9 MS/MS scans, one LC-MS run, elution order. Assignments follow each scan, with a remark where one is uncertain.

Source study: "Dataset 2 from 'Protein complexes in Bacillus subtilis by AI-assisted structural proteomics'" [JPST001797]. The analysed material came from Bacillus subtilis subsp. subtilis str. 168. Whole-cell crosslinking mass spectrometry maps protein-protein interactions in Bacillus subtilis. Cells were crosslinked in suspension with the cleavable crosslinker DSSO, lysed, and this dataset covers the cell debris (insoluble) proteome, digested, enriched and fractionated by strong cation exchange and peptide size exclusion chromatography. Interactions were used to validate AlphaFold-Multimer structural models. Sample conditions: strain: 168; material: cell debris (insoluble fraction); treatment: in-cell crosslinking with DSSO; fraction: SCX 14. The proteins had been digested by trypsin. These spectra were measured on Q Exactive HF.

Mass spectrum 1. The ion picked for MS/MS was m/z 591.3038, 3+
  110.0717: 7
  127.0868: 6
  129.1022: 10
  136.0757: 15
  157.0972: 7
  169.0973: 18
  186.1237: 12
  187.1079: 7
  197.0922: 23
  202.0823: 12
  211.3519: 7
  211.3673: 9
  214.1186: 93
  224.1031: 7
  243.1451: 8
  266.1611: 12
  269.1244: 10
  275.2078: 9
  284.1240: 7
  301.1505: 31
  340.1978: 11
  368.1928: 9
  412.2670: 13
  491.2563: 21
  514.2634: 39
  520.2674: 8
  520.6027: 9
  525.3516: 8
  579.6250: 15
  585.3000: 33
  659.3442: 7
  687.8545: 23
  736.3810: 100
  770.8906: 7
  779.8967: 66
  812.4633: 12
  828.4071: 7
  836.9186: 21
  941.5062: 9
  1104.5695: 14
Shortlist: {"VNSPGGGVYESAEIHKK": 0.99}
Calculated mass: 1770.8901 Da | Order not shown by the fragments: G6-V8, S11-E13
Annotated peaks: y14(2+) (736.3810) | b2 (214.1186) | y15(2+) (779.8967) | precursor-H2O(3+) (585.3000) | b3 (301.1505) | b2-NH3 (197.0922) | y13(2+) (687.8545) | y16(2+) (836.9186) | y14(3+) (491.2563) | immonium Y (136.0757) | y9 (1104.5695) | y3 (412.2670) | int NS (202.0823) | y7 (812.4633) | a2 (186.1237) | int HK (266.1611) | int PGGG (269.1244) | y1-H2O (129.1022) | int PGGGV (368.1928) | y2 (275.2078) | y8 (941.5062) | y15(3+) M+1 (520.6027) | y15(3+) (520.2674) | y4 (525.3516) | int GV (157.0972) | y16-NH3(2+) (828.4071) | immonium H (110.0717) | y12(2+) (659.3442) | b3-NH3 (284.1240) | y15-H2O(2+) (770.8906)

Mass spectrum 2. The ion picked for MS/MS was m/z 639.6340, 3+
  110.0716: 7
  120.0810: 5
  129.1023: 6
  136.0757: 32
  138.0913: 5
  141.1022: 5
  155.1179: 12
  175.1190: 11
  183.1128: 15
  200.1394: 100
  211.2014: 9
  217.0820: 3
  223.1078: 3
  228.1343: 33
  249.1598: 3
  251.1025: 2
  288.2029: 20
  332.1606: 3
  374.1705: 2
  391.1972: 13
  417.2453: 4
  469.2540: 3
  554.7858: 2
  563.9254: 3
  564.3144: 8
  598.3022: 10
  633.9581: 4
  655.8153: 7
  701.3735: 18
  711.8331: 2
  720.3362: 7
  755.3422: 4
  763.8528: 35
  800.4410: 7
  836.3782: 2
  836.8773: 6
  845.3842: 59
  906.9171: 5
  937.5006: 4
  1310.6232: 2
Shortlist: {"NLYSEDSGNHVHFEIR": 0.99}
Calculated mass: 1915.8813 Da | Order not shown by the fragments: N1-L2, G8-N9
Annotated peaks: a2 (200.1394) | y14(2+) (845.3842) | y13(2+) (763.8528) | b2 (228.1343) | immonium Y (136.0757) | y2 (288.2029) | y5 (701.3735) | b3 (391.1972) | y1 (175.1190) | y10(2+) (598.3022) | y4 (564.3144) | y6 (800.4410) | y11(2+) (655.8153) | y12(2+) (720.3362) | immonium H (110.0716) | y14-NH3(2+) (836.8773) | immonium F (120.0810) | y13-NH3(2+) (755.3422) | y3 (417.2453) | precursor-NH3(3+) (633.9581) | y7 (937.5006) | int YS-CO (223.1078) | y14(3+) (563.9254) | y7(2+) (469.2540) | int SE (217.0820) | b3-NH3 (374.1705) | y9(2+) (554.7858) | int YS (251.1025) | y14-H2O(2+) (836.3782) | y11 (1310.6232)

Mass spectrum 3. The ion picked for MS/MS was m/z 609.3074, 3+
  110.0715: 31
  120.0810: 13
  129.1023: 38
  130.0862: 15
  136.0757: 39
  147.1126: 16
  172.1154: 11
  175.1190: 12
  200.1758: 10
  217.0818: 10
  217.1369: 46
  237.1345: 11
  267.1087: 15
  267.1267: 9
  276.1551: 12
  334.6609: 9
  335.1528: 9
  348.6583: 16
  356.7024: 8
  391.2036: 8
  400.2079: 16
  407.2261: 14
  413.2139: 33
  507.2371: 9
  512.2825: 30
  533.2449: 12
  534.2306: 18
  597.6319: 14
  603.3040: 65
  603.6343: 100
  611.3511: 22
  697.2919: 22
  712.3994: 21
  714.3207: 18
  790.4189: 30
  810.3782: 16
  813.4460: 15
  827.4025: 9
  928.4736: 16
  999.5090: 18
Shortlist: {"QGIHDYIADTTVVHEK": 0.99}
Calculated mass: 1824.9006 Da | Order not shown by the fragments: Q1-Y6
Annotated peaks: precursor-NH3(3+) (603.6343) | precursor-H2O(3+) (603.3040) | immonium Y (136.0757) | y1-H2O (129.1023) | y3 (413.2139) | immonium H (110.0715) | y4 (512.2825) | y5 (611.3511) | b6-NH3 (697.2919) | y6 (712.3994) | b5-NH3 (534.2306) | b6 (714.3207) | y9 (999.5090) | b6-H2O(2+) (348.6583) | y1 (147.1126) | b7-NH3 (810.3782) | y8 (928.4736) | y7 (813.4460) | y1-NH3 (130.0862) | int HE (267.1087) | y7(2+) (407.2261) | y2 (276.1551) | b5-H2O (533.2449) | int VH (237.1345) | int DT (217.0818) | b5-H2O(2+) (267.1267) | b9(2+) (507.2371) | b7 (827.4025) | y6(2+) (356.7024)

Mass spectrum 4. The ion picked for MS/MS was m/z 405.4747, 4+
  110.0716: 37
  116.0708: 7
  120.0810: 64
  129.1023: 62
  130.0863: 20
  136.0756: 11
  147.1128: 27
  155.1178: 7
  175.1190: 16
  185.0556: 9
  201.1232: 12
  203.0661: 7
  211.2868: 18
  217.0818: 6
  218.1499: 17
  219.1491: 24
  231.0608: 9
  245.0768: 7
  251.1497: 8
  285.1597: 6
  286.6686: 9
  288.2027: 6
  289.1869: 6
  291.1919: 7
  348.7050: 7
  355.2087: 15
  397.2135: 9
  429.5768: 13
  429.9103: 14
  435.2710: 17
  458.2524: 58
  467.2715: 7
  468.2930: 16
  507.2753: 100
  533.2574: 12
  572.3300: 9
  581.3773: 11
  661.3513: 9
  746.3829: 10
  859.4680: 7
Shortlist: {"VFDRVEVLKDEAAK": 0.99}
Calculated mass: 1617.8726 Da | Order not shown by the fragments: D3-E6, V7-L8, D10-E11
Annotated peaks: y13(3+) (507.2753) | immonium F (120.0810) | y1-H2O (129.1023) | y12(3+) (458.2524) | y1 (147.1128) | a2 (219.1491) | y1-NH3 (130.0863) | y2 (218.1499) | y2-NH3 (201.1232) | y5 (533.2574) | b6 (746.3829) | y6 (661.3513) | int DE (245.0768) | y3 (289.1869) | int DE-CO (217.0818)

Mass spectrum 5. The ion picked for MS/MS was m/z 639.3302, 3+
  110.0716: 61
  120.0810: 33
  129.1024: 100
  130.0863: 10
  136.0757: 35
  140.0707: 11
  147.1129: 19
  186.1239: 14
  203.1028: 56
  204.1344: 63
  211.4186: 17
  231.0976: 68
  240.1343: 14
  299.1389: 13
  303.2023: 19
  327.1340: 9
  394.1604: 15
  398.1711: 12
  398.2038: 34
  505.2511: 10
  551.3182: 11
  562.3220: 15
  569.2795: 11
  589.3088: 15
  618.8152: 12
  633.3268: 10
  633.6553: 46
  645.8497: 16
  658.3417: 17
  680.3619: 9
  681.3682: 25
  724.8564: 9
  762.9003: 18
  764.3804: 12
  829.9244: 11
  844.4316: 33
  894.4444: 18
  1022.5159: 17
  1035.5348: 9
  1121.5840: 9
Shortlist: {"KETDLAHVDQVETFVGK": 0.99}
Calculated mass: 1914.9687 Da | Order not shown by the fragments: T3-A6, T13-F14
Annotated peaks: y1-H2O (129.1024) | int ET (231.0976) | y2 (204.1344) | immonium H (110.0716) | int ET-CO (203.1028) | precursor-NH3(3+) (633.6553) | b7(2+) (398.2038) | immonium F (120.0810) | y3 (303.2023) | y1 (147.1129) | y16(2+) (894.4444) | y9 (1022.5159) | b6 (658.3417) | b2-H2O (240.1343) | y2-H2O (186.1239) | b11(2+) (618.8152) | y5 (551.3182) | y15(2+) (829.9244) | b10(2+) (569.2795) | b9(2+) (505.2511) | y1-NH3 (130.0863) | precursor-H2O(3+) (633.3268) | y10 (1121.5840) | b13-H2O(2+) (724.8564) | y6 (680.3619)

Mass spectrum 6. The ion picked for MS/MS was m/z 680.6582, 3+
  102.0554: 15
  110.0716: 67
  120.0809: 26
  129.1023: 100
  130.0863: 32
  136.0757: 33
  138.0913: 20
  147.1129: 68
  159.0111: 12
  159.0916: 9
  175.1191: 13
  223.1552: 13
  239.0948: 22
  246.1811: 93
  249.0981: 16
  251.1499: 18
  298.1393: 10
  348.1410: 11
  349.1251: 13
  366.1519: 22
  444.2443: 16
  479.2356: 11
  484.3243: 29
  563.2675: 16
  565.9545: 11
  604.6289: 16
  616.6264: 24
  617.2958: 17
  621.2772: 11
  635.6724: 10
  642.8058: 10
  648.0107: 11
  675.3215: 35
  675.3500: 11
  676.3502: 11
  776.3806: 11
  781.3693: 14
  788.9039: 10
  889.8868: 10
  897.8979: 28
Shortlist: {"NNHLFQMNVEHISDDVK": 0.90}
Calculated mass: 2038.9531 Da | Order not shown by the fragments: F5-H11, S13-D15
Annotated peaks: y1-H2O (129.1023) | y2 (246.1811) | y1 (147.1129) | immonium H (110.0716) | y1-NH3 (130.0863) | b15(2+) (897.8979) | immonium F (120.0809) | b3 (366.1519) | int HL (251.1499) | y15(3+) (604.6289) | y5 (563.2675) | immonium E (102.0554) | y13(2+) (781.3693) | b3-NH3 (349.1251) | int HL-CO (223.1552) | y6 (676.3502) | b3-H2O (348.1410) | b4 (479.2356)

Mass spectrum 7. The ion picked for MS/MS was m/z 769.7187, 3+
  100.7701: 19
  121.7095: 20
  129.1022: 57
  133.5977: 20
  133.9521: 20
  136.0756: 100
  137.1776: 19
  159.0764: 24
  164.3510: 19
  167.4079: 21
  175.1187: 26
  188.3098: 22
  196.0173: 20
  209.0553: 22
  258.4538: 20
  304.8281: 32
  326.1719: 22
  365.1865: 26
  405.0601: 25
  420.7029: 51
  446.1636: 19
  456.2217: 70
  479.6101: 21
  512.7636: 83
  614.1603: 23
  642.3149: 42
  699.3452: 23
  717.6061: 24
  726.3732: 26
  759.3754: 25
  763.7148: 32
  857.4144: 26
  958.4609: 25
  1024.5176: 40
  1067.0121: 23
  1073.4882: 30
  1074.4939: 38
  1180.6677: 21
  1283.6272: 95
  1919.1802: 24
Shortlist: {"GEYKPHQALPIDTTAFDTFR": 0.90}
Calculated mass: 2306.1331 Da | Order not shown by the fragments: G1-Q7, P10-I11, T14-F19
Annotated peaks: immonium Y (136.0756) | y11 (1283.6272) | b9(2+) (512.7636) | b8(2+) (456.2217) | b7(2+) (420.7029) | y11(2+) (642.3149) | b9 (1024.5176) | y9 M+1 (1074.4939) | precursor-H2O(3+) (763.7148) | y9 (1073.4882) | y7 (857.4144) | y1 (175.1187) | y8 (958.4609) | a2 (159.0764) | b19(2+) (1067.0121) | int PID (326.1719)

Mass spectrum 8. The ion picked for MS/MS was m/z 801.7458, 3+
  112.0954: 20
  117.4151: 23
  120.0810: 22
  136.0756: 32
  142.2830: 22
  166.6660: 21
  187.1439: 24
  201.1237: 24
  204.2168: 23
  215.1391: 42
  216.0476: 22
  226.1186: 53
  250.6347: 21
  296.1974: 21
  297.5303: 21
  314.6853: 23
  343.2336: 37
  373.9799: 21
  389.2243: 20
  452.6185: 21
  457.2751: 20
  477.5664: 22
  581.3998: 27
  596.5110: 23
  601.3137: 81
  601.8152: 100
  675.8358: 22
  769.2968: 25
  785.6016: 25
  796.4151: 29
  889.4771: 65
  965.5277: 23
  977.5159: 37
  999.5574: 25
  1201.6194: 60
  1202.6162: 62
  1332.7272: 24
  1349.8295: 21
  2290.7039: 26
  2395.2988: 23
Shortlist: {"LTVEQAATLAGM[Oxidation]PQSPTAYNPVK": 0.60, "none of these": 0.40}
Annotated peaks: y11(2+) M+1 (601.8152) | y11(2+) (601.3137) | y8 (889.4771) | b12 (1202.6162) | y11 (1201.6194) | b2 (215.1391) | y3 (343.2336) | immonium Y (136.0756) | b8-H2O (796.4151) | a2 (187.1439) | b3-H2O (296.1974) | y4 (457.2751)

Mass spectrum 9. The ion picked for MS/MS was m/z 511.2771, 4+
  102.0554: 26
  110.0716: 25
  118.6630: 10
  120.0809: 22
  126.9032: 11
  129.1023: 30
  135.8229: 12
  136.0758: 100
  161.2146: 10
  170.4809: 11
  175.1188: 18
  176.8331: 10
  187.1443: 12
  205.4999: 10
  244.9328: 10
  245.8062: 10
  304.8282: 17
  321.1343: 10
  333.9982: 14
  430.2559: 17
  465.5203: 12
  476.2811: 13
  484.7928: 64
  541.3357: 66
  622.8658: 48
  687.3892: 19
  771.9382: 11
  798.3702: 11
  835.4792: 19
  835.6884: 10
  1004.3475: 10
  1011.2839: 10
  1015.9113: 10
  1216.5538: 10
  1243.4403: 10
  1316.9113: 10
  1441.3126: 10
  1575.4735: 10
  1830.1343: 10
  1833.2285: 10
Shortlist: {"KFTYEEYLQRPLWIR": 0.90}
Calculated mass: 2041.0785 Da | Order not shown by the fragments: K1-E5, Q9-I14
Annotated peaks: immonium Y (136.0758) | y8(2+) (541.3357) | y7(2+) (484.7928) | y9(2+) (622.8658) | immonium E (102.0554) | immonium F (120.0809) | y10(2+) (687.3892) | y1 (175.1188) | y7-NH3(2+) (476.2811) | b6 (798.3702)